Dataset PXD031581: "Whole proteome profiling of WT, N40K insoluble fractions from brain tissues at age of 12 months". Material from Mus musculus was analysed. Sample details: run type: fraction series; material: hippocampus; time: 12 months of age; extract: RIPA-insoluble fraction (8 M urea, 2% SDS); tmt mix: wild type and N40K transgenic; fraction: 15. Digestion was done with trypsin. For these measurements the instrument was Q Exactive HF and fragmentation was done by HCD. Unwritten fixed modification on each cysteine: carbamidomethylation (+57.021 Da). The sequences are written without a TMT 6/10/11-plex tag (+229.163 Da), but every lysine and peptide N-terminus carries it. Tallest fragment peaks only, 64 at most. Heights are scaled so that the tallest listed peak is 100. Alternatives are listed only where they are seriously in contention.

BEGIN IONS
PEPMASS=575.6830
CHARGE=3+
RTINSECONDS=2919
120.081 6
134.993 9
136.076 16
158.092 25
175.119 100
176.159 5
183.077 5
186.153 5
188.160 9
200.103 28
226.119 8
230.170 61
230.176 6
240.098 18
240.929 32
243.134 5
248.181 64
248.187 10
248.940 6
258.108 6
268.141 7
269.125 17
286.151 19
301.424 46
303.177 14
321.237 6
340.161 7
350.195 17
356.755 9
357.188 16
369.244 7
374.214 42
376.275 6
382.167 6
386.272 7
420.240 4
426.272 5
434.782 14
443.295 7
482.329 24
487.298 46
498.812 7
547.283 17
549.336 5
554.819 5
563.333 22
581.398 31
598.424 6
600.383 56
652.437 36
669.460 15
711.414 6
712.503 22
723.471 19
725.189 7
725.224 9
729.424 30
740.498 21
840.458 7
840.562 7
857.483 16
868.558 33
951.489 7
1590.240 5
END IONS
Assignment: RIVAAQQELLAQR
Certainty: 99%
Molecular formula: C72[13C]4H134N23[15N]O21
Share of listed intensity explained: 68%
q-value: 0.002
Protein: IQ motif and Sec7 domain 1 (Iqsec1, A0A1D5RM83)
Position in protein: 20-32
Neutral mass: 1724.027 Da
Peptide ends: one end was not made by the enzyme
Order taken from the database: I2-V3
Explained peaks: y1 = 175.119 | y2 = 303.177 | y3 = 374.214 | y4 = 487.298 | y5 = 600.383 | y6 = 729.424 | y7 = 857.483 | b1 = 386.272 | b3 = 598.424 | b4 = 669.460 | b5 = 740.498 | b6 = 868.558 | b6 2+ = 434.782 | b7 2+ = 498.812 | b8 2+ = 563.333 | y1-NH3 = 158.092 | y2-NH3 = 286.151 | y3-NH3 = 357.188 | y6-H2O = 711.414 | y7-NH3 = 840.458 | y7-H2O 2+ = 420.240 | b2-NH3 = 482.329 | b3-NH3 = 581.398 | b4-NH3 = 652.437 | b5-NH3 = 723.471 | b6-NH3 2+ = 426.272 | b8-NH3 2+ = 554.819 | a5 = 712.503 | a6 = 840.562 | internal AQ = 200.103 | internal QE-H2O = 240.098 | internal EL = 243.134 | internal QE = 258.108 | intact tag = 230.170